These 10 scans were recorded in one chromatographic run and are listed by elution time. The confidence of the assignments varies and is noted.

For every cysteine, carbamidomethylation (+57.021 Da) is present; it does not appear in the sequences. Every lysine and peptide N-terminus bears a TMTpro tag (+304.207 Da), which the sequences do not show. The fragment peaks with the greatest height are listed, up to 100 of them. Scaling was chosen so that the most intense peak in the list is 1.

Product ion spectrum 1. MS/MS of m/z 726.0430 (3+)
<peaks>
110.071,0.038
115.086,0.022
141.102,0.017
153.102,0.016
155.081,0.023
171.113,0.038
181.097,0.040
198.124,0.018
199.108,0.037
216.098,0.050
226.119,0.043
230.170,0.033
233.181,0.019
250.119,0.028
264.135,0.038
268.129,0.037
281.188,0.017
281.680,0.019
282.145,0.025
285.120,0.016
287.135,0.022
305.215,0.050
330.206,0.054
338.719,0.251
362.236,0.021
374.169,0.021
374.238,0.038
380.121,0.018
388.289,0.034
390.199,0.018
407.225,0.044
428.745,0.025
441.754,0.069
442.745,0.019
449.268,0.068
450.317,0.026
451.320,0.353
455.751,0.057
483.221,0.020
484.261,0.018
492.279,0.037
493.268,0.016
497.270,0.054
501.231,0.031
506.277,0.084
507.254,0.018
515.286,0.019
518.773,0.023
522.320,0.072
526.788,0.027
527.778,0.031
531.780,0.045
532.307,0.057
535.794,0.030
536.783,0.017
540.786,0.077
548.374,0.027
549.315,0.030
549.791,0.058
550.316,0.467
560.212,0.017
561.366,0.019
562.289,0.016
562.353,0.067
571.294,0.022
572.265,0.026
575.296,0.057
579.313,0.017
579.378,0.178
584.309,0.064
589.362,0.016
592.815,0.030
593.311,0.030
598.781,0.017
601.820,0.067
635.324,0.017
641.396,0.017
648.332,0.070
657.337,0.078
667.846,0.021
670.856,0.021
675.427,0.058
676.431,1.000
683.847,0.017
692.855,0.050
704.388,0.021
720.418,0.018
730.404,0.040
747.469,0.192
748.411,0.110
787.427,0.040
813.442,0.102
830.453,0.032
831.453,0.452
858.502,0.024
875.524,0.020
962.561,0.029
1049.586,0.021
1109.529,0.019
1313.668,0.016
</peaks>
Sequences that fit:
1. GSTPTT[Phospho]PTSSQAPQK [95%]
From protein: Nuclear pore complex protein Nup214 (NUP214, P35658); Precursor neutral mass: 2175.107 Da
Labelled peaks:
mz,ion
171.11,internal TP-CO
181.10,internal TP-H2O
198.12,internal PQ-CO
199.11,internal TP
216.10,internal SQ
226.12,internal PQ
281.68,y2-NH3 2+
287.14,internal SQA
305.22,cleaved tag
330.21,y3-NH3 2+
338.72,y3 2+
362.24,b1
374.17,internal SSQA
374.24,y4 2+
380.12,internal PTT[Phospho]
449.27,b2
451.32,y1
501.23,internal PTSSQ
522.32,a3
532.31,b3-H2O
550.32,b3
561.37,y2-H2O
562.35,y2-NH3
572.27,internal PTSSQA
579.38,y2
676.43,y3
720.42,a5
730.40,b5-H2O
747.47,y4
748.41,b5
831.45,b6-H3PO4
858.50,y5-NH3
875.52,y5
962.56,y6
1049.59,y7
1109.53,b8-H2O

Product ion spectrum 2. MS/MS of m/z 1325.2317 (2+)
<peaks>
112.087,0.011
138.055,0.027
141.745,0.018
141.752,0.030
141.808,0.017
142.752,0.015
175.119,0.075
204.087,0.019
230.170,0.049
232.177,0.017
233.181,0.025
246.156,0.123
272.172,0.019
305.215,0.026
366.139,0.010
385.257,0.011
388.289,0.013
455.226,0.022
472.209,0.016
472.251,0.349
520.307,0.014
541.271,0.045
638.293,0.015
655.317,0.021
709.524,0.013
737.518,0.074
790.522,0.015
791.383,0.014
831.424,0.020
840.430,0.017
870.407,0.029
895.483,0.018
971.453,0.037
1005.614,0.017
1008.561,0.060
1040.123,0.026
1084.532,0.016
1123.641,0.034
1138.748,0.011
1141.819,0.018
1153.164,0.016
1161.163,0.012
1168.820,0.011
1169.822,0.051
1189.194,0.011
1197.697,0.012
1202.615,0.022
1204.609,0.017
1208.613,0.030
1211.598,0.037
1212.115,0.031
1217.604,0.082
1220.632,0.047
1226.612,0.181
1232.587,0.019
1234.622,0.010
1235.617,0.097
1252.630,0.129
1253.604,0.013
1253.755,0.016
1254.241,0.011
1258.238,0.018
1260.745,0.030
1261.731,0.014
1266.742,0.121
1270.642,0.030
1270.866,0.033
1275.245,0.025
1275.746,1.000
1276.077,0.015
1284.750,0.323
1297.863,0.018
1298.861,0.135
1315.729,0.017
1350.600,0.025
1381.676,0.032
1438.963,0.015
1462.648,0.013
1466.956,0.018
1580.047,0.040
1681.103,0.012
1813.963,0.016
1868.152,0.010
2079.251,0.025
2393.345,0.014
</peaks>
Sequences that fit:
1. KKEPAITSQNS[Phospho]PEAR via the M+1 peak [95%]
From protein: Transcription elongation factor A protein 1 (TCEA1, P23193); Precursor neutral mass: 2648.449 Da (M+1 peak)
Labelled peaks:
mz,ion
112.09,imm(R-NH3)
175.12,y1
246.16,y2
305.22,cleaved tag
455.23,y4-NH3
472.25,y4
541.27,y5-H3PO4
655.32,y6-H3PO4
709.52,a1
737.52,b1
870.41,y8-H3PO4
971.45,y9-H3PO4
1005.61,b10 2+
1040.12,b11-H3PO4 2+
1084.53,y10-H3PO4
1141.82,a2
1153.16,b13-H3PO4 2+
1169.82,b2
1252.63,y12-H3PO4
1270.87,a3
1275.75,p-H3PO4 2+
1298.86,b3
1315.73,p-H2O 2+
1350.60,y12
1381.68,y13-H3PO4
1438.96,a5
1466.96,b5
1580.05,b6
1813.96,y14-H3PO4
2079.25,b11-H3PO4

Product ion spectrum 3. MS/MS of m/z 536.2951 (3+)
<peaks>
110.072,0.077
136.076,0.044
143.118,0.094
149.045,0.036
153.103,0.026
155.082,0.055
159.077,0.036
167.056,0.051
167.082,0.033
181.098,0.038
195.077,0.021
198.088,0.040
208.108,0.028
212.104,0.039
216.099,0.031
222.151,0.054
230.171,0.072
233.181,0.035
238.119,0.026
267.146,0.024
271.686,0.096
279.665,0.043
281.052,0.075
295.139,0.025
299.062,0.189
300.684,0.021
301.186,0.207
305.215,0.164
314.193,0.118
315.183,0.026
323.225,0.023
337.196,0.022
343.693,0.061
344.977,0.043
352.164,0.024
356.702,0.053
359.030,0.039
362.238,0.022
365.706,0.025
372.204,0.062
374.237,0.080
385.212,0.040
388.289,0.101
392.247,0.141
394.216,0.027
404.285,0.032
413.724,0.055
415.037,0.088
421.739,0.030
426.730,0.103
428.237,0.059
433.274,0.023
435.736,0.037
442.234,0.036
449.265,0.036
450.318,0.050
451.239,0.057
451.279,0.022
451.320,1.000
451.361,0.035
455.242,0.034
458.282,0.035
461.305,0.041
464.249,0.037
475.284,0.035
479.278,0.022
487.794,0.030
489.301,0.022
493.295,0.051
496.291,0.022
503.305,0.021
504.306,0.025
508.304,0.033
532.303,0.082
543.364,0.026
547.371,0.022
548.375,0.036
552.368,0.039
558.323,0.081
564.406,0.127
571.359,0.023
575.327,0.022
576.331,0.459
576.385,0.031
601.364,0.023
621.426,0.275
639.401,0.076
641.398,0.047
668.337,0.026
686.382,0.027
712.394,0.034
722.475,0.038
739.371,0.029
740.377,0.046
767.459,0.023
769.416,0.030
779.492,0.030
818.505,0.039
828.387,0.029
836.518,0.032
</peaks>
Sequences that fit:
1. STT[Phospho]PGGTGIK [98%]
From protein: Anillin (ANLN, Q9NQW6); Precursor neutral mass: 1605.863 Da
Labelled peaks:
mz,ion
198.09,internal GGT-H2O
212.10,internal PGG
216.10,internal GGT
305.22,cleaved tag
392.25,b1
451.32,y1
458.28,y7-H2O 2+
475.28,b2-H2O
493.30,b2
564.41,y2
576.33,b3-H3PO4
621.43,y3
722.48,y4
779.49,y5
818.51,y6-H2O
828.39,b5
836.52,y6

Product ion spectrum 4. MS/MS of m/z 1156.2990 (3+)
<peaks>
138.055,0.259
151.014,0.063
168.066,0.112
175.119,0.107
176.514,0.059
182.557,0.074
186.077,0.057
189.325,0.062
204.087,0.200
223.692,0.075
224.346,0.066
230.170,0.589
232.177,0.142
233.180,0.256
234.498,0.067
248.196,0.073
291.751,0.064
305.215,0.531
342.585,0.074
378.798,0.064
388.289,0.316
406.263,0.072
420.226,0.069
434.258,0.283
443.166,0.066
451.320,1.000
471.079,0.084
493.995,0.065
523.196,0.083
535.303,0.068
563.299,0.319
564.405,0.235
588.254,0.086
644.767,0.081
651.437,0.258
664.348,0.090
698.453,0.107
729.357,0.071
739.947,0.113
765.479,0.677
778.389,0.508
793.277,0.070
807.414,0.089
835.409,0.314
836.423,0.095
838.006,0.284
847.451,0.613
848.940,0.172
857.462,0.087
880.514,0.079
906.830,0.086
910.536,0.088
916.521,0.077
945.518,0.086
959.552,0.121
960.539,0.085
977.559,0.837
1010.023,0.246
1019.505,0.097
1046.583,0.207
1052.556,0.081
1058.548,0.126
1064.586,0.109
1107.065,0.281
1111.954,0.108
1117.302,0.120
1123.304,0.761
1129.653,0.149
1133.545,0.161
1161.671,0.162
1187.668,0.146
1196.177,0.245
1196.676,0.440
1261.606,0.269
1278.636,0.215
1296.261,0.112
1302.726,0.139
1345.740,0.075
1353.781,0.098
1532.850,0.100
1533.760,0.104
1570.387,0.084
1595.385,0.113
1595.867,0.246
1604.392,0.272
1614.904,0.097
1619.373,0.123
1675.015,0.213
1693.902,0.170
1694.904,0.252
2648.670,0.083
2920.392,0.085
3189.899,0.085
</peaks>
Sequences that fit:
1. EETNGPSNQKPVKS[Phospho]PDNSIK via the M+1 peak [99%]
From protein: REST corepressor 1 (RCOR1, Q9UKL0); Precursor neutral mass: 3465.875 Da (M+1 peak)
Labelled peaks:
mz,ion
305.22,cleaved tag
406.26,a1
434.26,b1
451.32,y1
535.30,a2
563.30,b2
564.41,y2
651.44,y3
664.35,b3
739.95,y8-H3PO4 2+
765.48,y4
778.39,b4
807.41,a5
835.41,b5
838.01,y10-H3PO4 2+
847.45,b10 2+
880.51,y5
945.52,b12 2+
959.55,y6-H2O
960.54,y6-NH3
977.56,y6
1019.51,b7
1046.58,y7-H3PO4
1123.30,p-H3PO4 3+
1133.55,b8
1161.67,b13 2+
1196.18,b14-H3PO4 2+
1196.68,b14-H3PO4 2+ isotope
1261.61,b9
1675.02,y10-H3PO4
1693.90,b10
1694.90,b10 isotope

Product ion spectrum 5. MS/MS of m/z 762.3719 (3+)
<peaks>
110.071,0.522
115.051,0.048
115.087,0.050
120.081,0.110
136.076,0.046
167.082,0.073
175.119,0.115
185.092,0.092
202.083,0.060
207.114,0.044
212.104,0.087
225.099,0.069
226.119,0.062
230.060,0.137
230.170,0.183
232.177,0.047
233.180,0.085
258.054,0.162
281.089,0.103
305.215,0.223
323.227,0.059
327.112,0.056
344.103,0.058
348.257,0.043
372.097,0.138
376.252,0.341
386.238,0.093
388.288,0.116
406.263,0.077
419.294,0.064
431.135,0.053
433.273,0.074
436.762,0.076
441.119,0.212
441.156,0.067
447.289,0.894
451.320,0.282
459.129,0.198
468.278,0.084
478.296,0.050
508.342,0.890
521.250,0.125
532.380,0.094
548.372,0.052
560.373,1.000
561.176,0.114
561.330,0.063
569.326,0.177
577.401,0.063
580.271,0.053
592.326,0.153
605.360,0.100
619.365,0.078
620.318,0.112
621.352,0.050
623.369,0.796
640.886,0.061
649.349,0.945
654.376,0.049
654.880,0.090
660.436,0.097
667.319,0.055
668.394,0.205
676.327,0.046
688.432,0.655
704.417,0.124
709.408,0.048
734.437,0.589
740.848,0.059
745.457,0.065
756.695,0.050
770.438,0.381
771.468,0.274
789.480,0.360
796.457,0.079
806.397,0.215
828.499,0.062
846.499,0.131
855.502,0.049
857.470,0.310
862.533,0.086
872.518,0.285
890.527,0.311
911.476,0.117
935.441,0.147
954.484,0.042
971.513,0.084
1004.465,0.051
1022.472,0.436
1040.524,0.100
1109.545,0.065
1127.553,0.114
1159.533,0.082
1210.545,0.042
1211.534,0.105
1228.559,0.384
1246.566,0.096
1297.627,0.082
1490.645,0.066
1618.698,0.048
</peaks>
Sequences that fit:
1. AAIQTTPS[Phospho]CNSFDGK [60%]
2. AAIQTT[Phospho]PSCNSFDGK [25%]
From protein: Cordon-bleu protein-like 1 (COBLL1, Q53SF7); Precursor neutral mass: 2284.094 Da
Labelled peaks, taking the likeliest candidate:
mz,ion
120.08,imm(F)
202.08,internal NS
305.22,cleaved tag
348.26,a1
376.25,b1
419.29,a2
447.29,b2
451.32,y1
508.34,y2
532.38,a3
560.37,b3
605.36,y3-H2O
623.37,y3
660.44,a4
688.43,b4
756.70,p-NH3 3+
770.44,y4
771.47,b5-H2O
789.48,b5
857.47,y5
862.53,a6
872.52,b6-H2O
890.53,b6
954.48,y6-NH3
971.51,y6
1297.63,y9-H3PO4

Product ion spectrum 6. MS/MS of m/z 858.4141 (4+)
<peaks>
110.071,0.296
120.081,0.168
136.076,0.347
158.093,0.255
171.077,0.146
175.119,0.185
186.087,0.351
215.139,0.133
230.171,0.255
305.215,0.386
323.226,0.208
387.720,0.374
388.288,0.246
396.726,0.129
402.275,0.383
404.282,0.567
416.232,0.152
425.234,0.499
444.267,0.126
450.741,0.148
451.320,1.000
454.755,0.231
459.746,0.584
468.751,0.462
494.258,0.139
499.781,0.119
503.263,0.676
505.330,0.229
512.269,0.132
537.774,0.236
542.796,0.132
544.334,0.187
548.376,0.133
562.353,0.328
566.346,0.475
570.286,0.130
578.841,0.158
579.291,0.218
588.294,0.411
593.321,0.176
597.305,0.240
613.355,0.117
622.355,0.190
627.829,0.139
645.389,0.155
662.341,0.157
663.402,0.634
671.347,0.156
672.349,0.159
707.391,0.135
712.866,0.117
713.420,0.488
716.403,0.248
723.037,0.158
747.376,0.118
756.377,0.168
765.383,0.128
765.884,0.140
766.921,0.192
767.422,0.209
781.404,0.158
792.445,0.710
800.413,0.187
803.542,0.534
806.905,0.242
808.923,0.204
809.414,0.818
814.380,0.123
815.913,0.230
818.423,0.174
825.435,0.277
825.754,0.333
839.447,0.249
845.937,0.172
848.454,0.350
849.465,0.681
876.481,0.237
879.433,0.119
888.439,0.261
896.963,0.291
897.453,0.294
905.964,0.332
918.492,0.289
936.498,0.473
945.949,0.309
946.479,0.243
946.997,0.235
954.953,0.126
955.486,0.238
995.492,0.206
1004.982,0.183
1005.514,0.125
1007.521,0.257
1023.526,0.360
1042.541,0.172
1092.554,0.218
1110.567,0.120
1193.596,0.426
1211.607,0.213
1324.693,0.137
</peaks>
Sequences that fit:
1. VTGTEGSSSTLVDYTSTSS[Phospho]TGGS[Phospho]PVRK via the M+1 peak [80%]
2. VTGTEGSSSTLVDYTSTS[Phospho]STGGS[Phospho]PVRK via the M+1 peak [10%]
From protein: E3 ubiquitin-protein ligase RBBP6 (RBBP6, Q7Z6E9); Precursor neutral mass: 3429.627 Da (M+1 peak)
Labelled peaks, taking the likeliest candidate:
mz,ion
136.08,imm(Y)
305.22,cleaved tag
402.28,y4 2+
404.28,b1
451.32,y1
505.33,b2
542.80,y7 2+
562.35,b3
593.32,y8 2+
627.83,y9-H3PO4 2+
645.39,b4-H2O
663.40,b4
671.35,y10-H3PO4 2+
765.38,y12-H3PO4 2+
765.88,y12-H3PO4 2+ isotope
792.45,b5
803.54,y4
814.38,y12 2+
815.91,y13-H3PO4 2+
849.47,b6
918.49,b7-H2O
936.50,b7
954.95,y15-H3PO4 2+
1005.51,b8-H2O
1023.53,b8
1092.55,b9-H2O
1110.57,b9
1193.60,b10-H2O
1211.61,b10
1324.69,b11

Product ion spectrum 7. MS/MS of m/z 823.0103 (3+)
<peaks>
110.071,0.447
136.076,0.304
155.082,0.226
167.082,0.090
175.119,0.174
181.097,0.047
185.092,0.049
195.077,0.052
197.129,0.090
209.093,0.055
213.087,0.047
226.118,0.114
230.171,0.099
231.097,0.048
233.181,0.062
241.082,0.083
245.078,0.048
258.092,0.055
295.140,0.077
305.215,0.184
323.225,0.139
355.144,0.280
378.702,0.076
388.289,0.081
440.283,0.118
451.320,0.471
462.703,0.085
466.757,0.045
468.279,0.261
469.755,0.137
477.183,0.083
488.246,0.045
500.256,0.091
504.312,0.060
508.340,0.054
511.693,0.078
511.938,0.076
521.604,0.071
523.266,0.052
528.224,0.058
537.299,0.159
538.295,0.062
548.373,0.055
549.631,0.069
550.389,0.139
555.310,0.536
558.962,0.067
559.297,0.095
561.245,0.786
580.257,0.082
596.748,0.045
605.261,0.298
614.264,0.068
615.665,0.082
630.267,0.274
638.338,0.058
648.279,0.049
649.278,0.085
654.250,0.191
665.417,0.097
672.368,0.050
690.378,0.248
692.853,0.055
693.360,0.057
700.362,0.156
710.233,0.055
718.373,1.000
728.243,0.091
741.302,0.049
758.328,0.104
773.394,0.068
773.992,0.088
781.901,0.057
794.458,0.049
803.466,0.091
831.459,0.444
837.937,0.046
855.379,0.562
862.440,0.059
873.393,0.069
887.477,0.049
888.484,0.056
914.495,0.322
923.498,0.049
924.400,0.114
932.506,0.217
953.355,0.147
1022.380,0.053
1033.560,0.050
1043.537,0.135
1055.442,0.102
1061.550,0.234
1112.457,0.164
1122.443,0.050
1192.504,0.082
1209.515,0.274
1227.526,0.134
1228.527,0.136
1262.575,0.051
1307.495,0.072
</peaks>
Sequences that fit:
1. YSYLTEPGMS[Phospho]PQS[Phospho]PCER via the M+1 peak [99%]
Precursor neutral mass: 2466.009 Da (M+1 peak)
Labelled peaks:
mz,ion
136.08,imm(Y)
155.08,internal PG
175.12,y1
213.09,internal TE-H2O
226.12,internal PQ
231.10,internal TE
258.09,internal PC
305.22,cleaved tag
440.28,a1
468.28,b1
477.18,y7 2+
511.69,y8-H3PO4 2+
537.30,b2-H2O
555.31,b2
561.25,y4
630.27,y5-H3PO4
654.25,y11-H3PO4 2+
690.38,a3
700.36,b3-H2O
710.23,y5-H2O
718.37,b3
728.24,y5
758.33,y6-H3PO4
803.47,a4
831.46,b4
855.38,y7-H3PO4
914.50,b5-H2O
932.51,b5
953.36,y7
1022.38,y8-H3PO4
1033.56,a6
1043.54,b6-H2O
1061.55,b6
1307.50,y11-H3PO4

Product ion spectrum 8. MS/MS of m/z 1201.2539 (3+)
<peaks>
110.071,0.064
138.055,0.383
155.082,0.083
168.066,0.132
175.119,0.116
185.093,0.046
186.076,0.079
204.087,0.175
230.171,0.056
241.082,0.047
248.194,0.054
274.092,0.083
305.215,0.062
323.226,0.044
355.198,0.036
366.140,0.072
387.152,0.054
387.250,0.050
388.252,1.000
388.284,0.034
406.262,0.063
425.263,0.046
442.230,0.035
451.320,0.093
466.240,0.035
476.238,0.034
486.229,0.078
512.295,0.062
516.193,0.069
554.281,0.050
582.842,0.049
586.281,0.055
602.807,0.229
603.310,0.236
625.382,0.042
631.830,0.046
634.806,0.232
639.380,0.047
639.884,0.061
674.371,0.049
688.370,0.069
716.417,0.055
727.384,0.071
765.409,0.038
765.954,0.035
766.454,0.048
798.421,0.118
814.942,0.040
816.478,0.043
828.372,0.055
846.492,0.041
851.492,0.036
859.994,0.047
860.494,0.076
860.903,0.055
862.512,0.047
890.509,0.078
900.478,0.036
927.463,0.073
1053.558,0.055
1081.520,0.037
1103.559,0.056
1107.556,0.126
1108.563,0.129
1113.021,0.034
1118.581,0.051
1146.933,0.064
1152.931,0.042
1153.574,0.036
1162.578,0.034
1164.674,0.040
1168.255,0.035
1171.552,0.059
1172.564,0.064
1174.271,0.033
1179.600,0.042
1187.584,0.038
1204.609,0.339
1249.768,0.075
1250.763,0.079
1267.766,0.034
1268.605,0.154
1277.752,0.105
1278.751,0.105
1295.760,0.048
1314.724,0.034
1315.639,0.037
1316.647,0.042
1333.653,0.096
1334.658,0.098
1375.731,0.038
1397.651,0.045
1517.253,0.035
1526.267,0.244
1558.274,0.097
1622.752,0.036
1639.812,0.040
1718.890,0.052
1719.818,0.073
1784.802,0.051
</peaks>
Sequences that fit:
1. T[Phospho]PPRDLPTIPGVTSPSSDEPPM[Oxidation]EASQSHLR via the M+2 peak [98%]
From protein: Eukaryotic translation initiation factor 4E-binding protein 1 (EIF4EBP1, Q13541); Precursor neutral mass: 3600.740 Da (M+2 peak)
Labelled peaks:
mz,ion
110.07,imm(H)
175.12,y1
305.22,cleaved tag
355.20,internal PGVT
387.15,internal PSSD
425.26,y3
442.23,internal PGVTS
466.24,internal PPRD
476.24,b5 2+
486.23,b1
512.30,y4
516.19,internal PSSDE
554.28,y10-CH4SO 2+
582.84,b8-H3PO4 2+
586.28,y10 2+
602.81,y11-CH4SO 2+
603.31,y11-CH4SO 2+ isotope
631.83,b8 2+
634.81,y11 2+
639.38,b9-H3PO4 2+
639.88,b9-H3PO4 2+ isotope
688.37,b9 2+
716.42,b11-H3PO4 2+
727.38,y6
765.41,b11 2+
765.95,b12-H3PO4 2+
766.45,b12-H3PO4 2+ isotope
798.42,y7
814.94,b12 2+
816.48,b13-H3PO4 2+
859.99,b14-H3PO4 2+
860.49,b14-H3PO4 2+ isotope
900.48,b14-NH3 2+
927.46,y8
1107.56,y10-CH4SO
1108.56,y10-CH4SO isotope
1113.02,y21 2+
1164.67,b8-H3PO4
1171.55,y10
1172.56,y10 isotope
1204.61,y11-CH4SO
1268.61,y11
1277.75,b9-H3PO4
1278.75,b9-H3PO4 isotope
1316.65,y25-NH3 2+
1333.65,y12-CH4SO
1334.66,y12-CH4SO isotope
1375.73,b9
1397.65,y12
1622.75,y15-CH4SO

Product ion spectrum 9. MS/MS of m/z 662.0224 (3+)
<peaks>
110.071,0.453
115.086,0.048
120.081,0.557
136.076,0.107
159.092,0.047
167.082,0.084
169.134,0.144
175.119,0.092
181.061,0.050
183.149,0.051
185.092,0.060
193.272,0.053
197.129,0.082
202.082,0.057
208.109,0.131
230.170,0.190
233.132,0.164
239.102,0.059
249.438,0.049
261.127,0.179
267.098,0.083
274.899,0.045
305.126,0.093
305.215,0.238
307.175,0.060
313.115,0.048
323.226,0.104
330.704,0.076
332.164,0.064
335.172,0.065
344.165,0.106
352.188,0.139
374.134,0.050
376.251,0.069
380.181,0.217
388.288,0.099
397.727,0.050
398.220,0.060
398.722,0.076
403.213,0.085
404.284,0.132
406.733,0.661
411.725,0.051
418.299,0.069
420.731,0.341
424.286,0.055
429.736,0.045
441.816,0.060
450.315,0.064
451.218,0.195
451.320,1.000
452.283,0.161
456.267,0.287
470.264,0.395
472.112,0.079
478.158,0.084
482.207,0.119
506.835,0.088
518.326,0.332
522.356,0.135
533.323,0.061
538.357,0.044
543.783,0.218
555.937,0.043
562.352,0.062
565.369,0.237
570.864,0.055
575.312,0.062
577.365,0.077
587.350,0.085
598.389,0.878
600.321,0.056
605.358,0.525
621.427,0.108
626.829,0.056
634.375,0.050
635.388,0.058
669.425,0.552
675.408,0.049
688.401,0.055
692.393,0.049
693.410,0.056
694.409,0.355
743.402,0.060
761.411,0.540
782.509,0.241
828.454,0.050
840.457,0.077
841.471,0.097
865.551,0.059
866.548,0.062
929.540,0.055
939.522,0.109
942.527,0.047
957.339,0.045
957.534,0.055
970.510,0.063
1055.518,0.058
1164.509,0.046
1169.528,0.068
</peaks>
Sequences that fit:
1. VNSSS[Phospho]PVM[Oxidation]LAFK [98%]
From protein: Translin-associated protein X (TSNAX, Q99598); Precursor neutral mass: 1983.045 Da
Labelled peaks:
mz,ion
120.08,imm(F)
305.22,cleaved tag
332.16,internal M[Oxidation]LA
344.17,internal PVM[Oxidation]
404.28,b1
451.32,y1
518.33,b2
577.37,a3
587.35,b3-H2O
598.39,y2
605.36,b3
669.43,y3
692.39,b4
761.41,b5-H3PO4
782.51,y4
865.55,y5-CH4SO
866.55,y5-CH4SO isotope
929.54,y5
957.53,b7-H3PO4
1055.52,b7

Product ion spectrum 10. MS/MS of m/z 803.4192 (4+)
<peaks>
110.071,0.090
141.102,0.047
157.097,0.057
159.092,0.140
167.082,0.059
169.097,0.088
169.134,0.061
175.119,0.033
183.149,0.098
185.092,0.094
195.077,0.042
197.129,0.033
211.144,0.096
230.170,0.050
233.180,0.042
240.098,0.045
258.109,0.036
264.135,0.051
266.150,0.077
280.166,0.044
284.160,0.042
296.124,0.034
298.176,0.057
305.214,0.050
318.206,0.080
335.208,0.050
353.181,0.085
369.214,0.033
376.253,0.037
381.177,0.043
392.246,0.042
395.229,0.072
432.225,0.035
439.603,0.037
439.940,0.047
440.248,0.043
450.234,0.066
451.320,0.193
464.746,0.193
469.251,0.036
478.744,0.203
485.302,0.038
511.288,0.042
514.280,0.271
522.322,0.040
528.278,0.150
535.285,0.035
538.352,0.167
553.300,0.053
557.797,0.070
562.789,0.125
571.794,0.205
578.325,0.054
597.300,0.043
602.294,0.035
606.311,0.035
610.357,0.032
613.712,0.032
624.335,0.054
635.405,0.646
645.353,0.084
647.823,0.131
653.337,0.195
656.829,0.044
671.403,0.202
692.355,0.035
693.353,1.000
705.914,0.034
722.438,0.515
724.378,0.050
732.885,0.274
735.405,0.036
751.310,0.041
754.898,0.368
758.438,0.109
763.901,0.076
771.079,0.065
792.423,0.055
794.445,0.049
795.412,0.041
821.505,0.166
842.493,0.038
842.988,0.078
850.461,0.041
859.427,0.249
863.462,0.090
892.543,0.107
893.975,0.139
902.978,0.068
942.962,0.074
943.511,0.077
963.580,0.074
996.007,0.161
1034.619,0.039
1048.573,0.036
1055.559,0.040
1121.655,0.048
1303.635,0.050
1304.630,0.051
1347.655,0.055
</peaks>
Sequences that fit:
1. SWDPS[Phospho]PVSSTVPAPSPLSAAAVSPSK [99%]
From protein: Reticulon-4 (RTN4, Q9NQC3); Precursor neutral mass: 3209.648 Da
Labelled peaks:
mz,ion
159.09,imm(W)
266.15,internal PAP
280.17,internal TVP-H2O
284.16,internal PVS
298.18,internal TVP
305.21,cleaved tag
318.21,y3 2+
353.18,internal PAPS
369.21,internal TVPA
392.25,b1
395.23,internal PSPL
440.25,internal PLSAA
450.23,internal PAPSP
451.32,y1
511.29,internal PLSAAA
538.35,y2
553.30,internal PSPLSA
578.33,b2
635.41,y3
693.35,b3
722.44,y4
758.44,y13 2+
821.51,y5
859.43,b5-H3PO4
892.54,y6
963.58,y7
1034.62,y8
1121.66,y9

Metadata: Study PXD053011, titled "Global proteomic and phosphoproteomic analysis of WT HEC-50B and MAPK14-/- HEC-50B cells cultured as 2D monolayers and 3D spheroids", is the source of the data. Species sampled: Homo sapiens. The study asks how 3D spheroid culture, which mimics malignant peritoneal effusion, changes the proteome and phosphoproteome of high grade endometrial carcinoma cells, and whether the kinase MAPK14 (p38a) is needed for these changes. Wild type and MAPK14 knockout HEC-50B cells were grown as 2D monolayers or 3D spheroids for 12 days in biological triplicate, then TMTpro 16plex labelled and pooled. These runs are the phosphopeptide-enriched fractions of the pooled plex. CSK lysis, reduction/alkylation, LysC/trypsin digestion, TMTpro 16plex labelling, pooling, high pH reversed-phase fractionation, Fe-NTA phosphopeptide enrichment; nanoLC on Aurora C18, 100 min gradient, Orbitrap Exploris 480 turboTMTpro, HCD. Experimental condition: strain: HEC-50B; material: cells; time: 12 days culture; extract: phosphopeptides (Fe-NTA enrichment); mixed conditions: wild type and MAPK14 knockout, 2D monolayer and 3D spheroid; fraction: 3. The protease used was trypsin. Tandem mass spectra were obtained on Orbitrap Exploris 480 by means of HCD fragmentation.